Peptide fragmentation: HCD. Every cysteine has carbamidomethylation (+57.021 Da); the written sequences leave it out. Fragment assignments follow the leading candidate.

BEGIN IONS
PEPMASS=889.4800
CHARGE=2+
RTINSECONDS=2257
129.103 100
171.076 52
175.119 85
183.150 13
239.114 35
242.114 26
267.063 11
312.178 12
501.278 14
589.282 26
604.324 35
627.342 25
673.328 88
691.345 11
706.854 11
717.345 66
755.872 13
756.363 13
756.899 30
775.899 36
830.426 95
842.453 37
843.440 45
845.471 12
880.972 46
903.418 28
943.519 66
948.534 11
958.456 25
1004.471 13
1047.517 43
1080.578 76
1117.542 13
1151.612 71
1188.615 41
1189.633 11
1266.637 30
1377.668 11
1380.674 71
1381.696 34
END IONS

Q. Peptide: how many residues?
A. The peptide is 15 residues long.

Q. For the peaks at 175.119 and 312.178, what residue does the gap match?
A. The interval measures 137.059 and matches histidine (H), residue mass 137.059.

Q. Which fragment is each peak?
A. 175.119 [y1 +R] | 312.178 [y2 +H] | 589.282 [y4 +YN] | 717.345 [y5 +Q] | 830.426 [y6 +L] | 943.519 [y7 +L] | 1080.578 [y8 +H] | 1151.612 [y9 +A] | 1266.637 [y10 +D] | 1380.674 [y11 +N] | 775.899 [y13(2+) +AV] | 627.342 [b6] | 948.534 [b9 +AHL] | 880.972 [prec-NH3(2+)]

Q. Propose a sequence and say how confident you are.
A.
- KVAVNDAHLLQYNHR (confident, 99%)